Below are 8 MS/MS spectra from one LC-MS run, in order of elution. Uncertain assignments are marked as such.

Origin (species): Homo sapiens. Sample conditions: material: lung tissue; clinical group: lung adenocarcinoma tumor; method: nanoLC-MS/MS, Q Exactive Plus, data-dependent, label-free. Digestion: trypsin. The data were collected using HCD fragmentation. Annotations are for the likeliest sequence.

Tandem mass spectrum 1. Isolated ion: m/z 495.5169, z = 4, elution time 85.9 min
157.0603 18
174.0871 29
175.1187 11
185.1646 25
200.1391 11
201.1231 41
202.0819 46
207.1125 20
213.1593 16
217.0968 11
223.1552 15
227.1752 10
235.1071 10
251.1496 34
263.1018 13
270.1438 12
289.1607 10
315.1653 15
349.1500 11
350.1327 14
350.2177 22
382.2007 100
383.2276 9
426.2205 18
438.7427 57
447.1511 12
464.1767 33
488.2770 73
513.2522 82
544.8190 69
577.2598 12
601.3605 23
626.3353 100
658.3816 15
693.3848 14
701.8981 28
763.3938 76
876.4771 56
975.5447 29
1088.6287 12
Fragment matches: 175.1187 y1 +R, 289.1607 y2 +N, 426.2205 y3 +H, 513.2522 y4 +S, 626.3353 y5 +L, 763.3938 y6 +H, 382.2007 y6 2+, 876.4771 y7 +L, 438.7427 y7 2+, 975.5447 y8 +V, 488.2770 y8 2+, 1088.6287 y9 +L, 544.8190 y9 2+, 601.3605 y10 2+ +L, 658.3816 y11 2+ +N, 701.8981 y12 2+ +S, 202.0819 b2 +NS, 349.1500 b3 +F, 464.1767 b4 +N[Deamidated], 577.2598 b5 +I, 693.3848 y12-NH3 2+, 447.1511 b4-NH3, 174.0871 a2, 185.1646 int. LV-CO, 201.1231 int. IS, 207.1125 int. SF-CO, 213.1593 int. LV, 217.0968 int. SF-H2O, 223.1552 int. LH-CO, 227.1752 int. LL, 235.1071 int. SF, 251.1496 int. LH, 263.1018 int. FN[Deamidated], 315.1653 int. ISN, 350.1327 int. SFN[Deamidated], 350.2177 int. VLH
ID: NSFN[Deamidated]ISNLLVLHLSHNR (confidence 90%); N[Deamidated]SFNISNLLVLHLSHNR (confidence 5%)
Same sequence; the site is what is uncertain.

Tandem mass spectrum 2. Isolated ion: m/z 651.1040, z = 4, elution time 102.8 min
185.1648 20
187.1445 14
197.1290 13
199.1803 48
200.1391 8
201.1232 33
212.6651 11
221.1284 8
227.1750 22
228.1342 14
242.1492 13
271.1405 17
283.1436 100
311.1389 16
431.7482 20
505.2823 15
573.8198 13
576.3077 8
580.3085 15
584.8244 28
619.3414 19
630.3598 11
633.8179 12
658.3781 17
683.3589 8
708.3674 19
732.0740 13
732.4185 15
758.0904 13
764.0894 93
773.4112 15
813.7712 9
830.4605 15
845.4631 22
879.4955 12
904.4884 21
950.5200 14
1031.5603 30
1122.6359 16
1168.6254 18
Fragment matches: 845.4631 y6, 1031.5603 y8 +SV, 1168.6254 y9 +H, 764.0894 y19 3+, 311.1389 b2 +YF, 200.1391 y3-NH3 2+, 576.3077 y9-NH3 2+, 708.3674 b12-NH3 2+, 283.1436 a2, 228.1342 int. VQ
ID: YFPGRPLVQNFLHSVNEWLKR isolated at M+1 (confidence 60%)

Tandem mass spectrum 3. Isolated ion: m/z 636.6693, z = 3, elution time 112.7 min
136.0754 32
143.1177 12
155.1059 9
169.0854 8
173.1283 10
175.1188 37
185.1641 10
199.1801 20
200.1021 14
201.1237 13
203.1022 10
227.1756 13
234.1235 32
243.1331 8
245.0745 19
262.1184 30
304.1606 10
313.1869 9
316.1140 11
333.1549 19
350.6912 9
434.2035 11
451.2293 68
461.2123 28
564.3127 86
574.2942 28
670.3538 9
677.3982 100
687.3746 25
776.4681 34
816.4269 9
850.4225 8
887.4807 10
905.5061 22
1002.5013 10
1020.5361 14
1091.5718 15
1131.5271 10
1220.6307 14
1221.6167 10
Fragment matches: 175.1188 y1 +R, 304.1606 y2 +E, 451.2293 y3 +F, 564.3127 y4 +L, 677.3982 y5 +L, 776.4681 y6 +V, 905.5061 y7 +E, 1020.5361 y8 +D, 1091.5718 y9 +A, 262.1184 b2 +NF, 333.1549 b3 +A, 461.2123 b4 +Q, 574.2942 b5 +I, 687.3746 b6 +I, 816.4269 b7 +E, 1131.5271 b10 +ADE, 434.2035 y3-NH3, 670.3538 b6-NH3, 234.1235 a2, 199.1801 int. II-CO, 200.1021 int. AQ, 227.1756 int. II, 243.1331 int. IE, 245.0745 int. DE, 313.1869 int. AQI, 316.1140 int. EAD
ID: NFAQIIEADEVLLFER isolated at M+1 (confidence 90%)

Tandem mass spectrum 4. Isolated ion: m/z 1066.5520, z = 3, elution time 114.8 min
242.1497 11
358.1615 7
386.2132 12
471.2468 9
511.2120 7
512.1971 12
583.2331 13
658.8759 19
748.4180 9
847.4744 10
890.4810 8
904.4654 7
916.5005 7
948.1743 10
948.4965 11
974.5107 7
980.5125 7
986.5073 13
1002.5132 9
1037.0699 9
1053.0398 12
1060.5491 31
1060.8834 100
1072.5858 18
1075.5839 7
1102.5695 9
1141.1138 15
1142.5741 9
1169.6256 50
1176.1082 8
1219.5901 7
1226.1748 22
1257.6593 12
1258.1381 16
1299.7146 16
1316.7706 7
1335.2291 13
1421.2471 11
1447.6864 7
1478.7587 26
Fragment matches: 658.8759 y11 2+, 916.5005 y15 2+, 980.5125 y16 2+ +Q, 1037.0699 y17 2+ +L, 1072.5858 y18 2+ +A, 1141.1138 y19 2+ +H, 1169.6256 y20 2+ +G, 1226.1748 y21 2+ +I, 1299.7146 y22 2+ +F, 1335.2291 y23 2+ +A, 1421.2471 y25 2+ +GD, 1478.7587 y26 2+ +N[Deamidated], 242.1497 b2 +QL, 511.2120 b5-H2O, 512.1971 b5-NH3, 583.2331 b6-NH3, 1060.5491 p-H2O 3+, 1060.8834 p-NH3 3+
ID: QLN[Deamidated]GDAFIGHALQWTLDNVFLSTPNLRR (confidence 90%)

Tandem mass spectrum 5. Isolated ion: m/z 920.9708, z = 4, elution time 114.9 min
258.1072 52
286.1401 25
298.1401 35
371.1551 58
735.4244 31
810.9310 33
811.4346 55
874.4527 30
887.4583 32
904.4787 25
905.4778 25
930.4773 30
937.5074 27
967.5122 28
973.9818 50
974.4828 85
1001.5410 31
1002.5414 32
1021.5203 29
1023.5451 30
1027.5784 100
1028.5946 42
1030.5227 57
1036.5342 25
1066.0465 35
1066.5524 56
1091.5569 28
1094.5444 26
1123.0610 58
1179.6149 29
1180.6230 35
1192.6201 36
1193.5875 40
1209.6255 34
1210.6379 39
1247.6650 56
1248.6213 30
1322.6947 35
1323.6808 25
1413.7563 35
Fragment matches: 1027.5784 y9, 1247.6650 y11 +GY, 874.4527 y15 2+, 973.9818 y17 2+ +AQ, 1030.5227 y18 2+ +L, 1066.0465 y19 2+ +A, 1123.0610 y20 2+ +N, 1179.6149 y21 2+ +L, 1066.5524 b11, 1323.6808 b14 +SGL, 811.4346 b17 2+ +LNA, 967.5122 b20 2+ +LAQ, 974.4828 b29 3+, 1021.5203 y18-H2O 2+, 1193.5875 b13-NH3, 258.1072 int. AGE
ID: [Carbamyl]-AAGELEGGKPLSGLLNALAQDTFHGYPGITEELLR (confidence 90%)

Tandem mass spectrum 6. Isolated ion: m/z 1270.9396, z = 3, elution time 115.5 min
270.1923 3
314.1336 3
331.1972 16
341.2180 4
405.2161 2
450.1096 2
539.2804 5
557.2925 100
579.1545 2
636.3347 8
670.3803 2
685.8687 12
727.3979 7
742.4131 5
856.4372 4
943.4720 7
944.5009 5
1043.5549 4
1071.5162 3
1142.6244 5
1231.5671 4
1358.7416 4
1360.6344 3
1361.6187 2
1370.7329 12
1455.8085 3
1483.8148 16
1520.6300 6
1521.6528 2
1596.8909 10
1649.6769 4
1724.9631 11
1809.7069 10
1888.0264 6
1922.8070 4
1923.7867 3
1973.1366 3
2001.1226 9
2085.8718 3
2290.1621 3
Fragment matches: 331.1972 y3 +SPK, 557.2925 y5 +PE, 670.3803 y6 +I, 727.3979 y7 +G, 856.4372 y8 +E, 943.4720 y9 +S, 1071.5162 y10 +Q, 1231.5671 y11 +C[Carbamidomethyl], 1520.6300 y13 +C[Carbamidomethyl]E, 1649.6769 y14 +E, 1809.7069 y15 +C[Carbamidomethyl], 1922.8070 y16 +I, 2085.8718 y17 +Y, 270.1923 b2 +IR, 1043.5549 b9, 1142.6244 b10 +V, 636.3347 b11 2+ +E, 1370.7329 b12 +V, 685.8687 b12 2+, 1483.8148 b13 +I, 742.4131 b13 2+, 1596.8909 b14 +L, 1724.9631 b15 +Q, 1888.0264 b16 +Y, 944.5009 b16 2+, 2001.1226 b17 +I, 2290.1621 b19 +C[Carbamidomethyl]E, 539.2804 y5-H2O, 1361.6187 b22-NH3 2+, 314.1336 int. PES, 405.2161 int. LQY, 450.1096 int. C[Carbamidomethyl]EC[Carbamidomethyl], 579.1545 int. C[Carbamidomethyl]EC[Carbamidomethyl]E
ID: IRPLGFTEEVEVILQYIC[Carbamidomethyl]EC[Carbamidomethyl]EC[Carbamidomethyl]QSEGIPESPK isolated at M+1 (confidence 90%)

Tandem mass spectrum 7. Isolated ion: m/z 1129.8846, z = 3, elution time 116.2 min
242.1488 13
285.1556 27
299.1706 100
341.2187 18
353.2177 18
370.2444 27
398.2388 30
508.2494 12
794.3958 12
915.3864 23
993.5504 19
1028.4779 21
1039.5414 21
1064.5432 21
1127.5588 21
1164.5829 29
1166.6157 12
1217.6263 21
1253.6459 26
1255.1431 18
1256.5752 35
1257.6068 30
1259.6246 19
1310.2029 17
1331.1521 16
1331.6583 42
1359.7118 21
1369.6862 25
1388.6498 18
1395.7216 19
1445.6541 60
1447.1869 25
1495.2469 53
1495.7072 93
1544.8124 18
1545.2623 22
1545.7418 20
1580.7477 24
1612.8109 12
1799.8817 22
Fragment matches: 508.2494 y4, 915.3864 y7 +YED, 1028.4779 y8 +L, 1127.5588 y9 +V, 1256.5752 y10 +E, 1369.6862 y11 +I, 1612.8109 y13 +DK, 1064.5432 y18 2+, 1164.5829 y20 2+ +AE, 1257.6068 y21 2+ +W, 1331.1521 y22 2+ +F, 1388.6498 y23 2+ +D, 1495.7072 y25 2+ +VN[Deamidated], 1545.2623 y26 2+ +V, 1580.7477 y27 2+ +A, 299.1706 b3 +LNA, 398.2388 b4 +V, 370.2444 a4, 285.1556 int. NAV, 1331.6583 y22 2+ isotope
ID: LNAVVN[Deamidated]DFWAEISESVDKIEVLYEDEGFR (confidence 65%); LNAVVNDFWAEISESVDKIEVLYEDEGFR isolated at M+1 (confidence 35%)
A deamidated peptide is hard to tell from a heavier isotope of the unmodified one.

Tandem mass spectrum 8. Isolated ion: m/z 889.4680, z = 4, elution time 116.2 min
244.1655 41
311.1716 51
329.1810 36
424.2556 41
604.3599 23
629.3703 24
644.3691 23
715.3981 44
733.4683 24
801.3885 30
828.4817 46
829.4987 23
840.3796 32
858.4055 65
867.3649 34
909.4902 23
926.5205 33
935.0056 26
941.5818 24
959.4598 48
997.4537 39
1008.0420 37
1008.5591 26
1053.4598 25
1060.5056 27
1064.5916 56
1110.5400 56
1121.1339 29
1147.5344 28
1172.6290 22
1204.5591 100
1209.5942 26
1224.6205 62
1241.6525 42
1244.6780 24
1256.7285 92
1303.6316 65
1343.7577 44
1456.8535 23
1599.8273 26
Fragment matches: 801.3885 y6, 858.4055 y7 +G, 959.4598 y8 +T, 1060.5056 y9 +T, 1147.5344 y10 +S, 1204.5591 y11 +G, 1303.6316 y12 +V, 329.1810 b3 +IQS, 311.1716 b3-H2O, 424.2556 b4-H2O, 733.4683 b7-H2O
ID: IQSIPLVIGQFLEAVDQNTAIVGSTTGSNYYVR isolated at M+1 (confidence 70%); IQSIPLVIGQFLEAVDQN[Deamidated]TAIVGSTTGSNYYVR (confidence 10%)
A deamidated peptide is hard to tell from a heavier isotope of the unmodified one.